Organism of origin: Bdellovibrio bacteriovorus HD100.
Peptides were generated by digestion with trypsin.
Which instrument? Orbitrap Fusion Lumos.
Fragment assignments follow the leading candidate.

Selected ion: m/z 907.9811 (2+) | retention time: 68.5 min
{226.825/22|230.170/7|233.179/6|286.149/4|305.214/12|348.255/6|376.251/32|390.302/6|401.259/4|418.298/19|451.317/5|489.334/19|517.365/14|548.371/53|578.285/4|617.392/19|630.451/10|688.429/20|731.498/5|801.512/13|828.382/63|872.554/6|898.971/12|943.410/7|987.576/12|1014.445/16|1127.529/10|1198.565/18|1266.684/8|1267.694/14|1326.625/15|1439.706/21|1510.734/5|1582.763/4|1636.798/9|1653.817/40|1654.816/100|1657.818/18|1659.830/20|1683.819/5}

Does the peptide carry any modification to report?
Yes, it carries a TMTpro tag on the N-terminus.

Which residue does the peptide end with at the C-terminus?
R = arginine.

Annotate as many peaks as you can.
y5 578.29, y7 +SY 828.38, y8 +D 943.41, y9 +A 1014.45, y10 +I 1127.53, y11 +A 1198.57, y12 +Q 1326.63, y13 +L 1439.71, b1 +(+304.21)-A 376.25, b2 +L 489.33, b3 +Q 617.39, b4 +A 688.43, b5 +I 801.51, b6 +A 872.55, b7 +D 987.58, y2-NH3 286.15, a1 348.26, parent-H2O++ 898.97, whole tag 305.21

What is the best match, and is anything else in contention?
(+304.21)-ALQAIADSYSSTQR (0.99)

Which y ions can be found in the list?
y5, y7, y8, y9, y10, y11, y12 and y13.

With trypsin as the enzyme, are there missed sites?
No.

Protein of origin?
Poxvirus G6 (Bd3605, Q6MHE4), residues 196 to 209.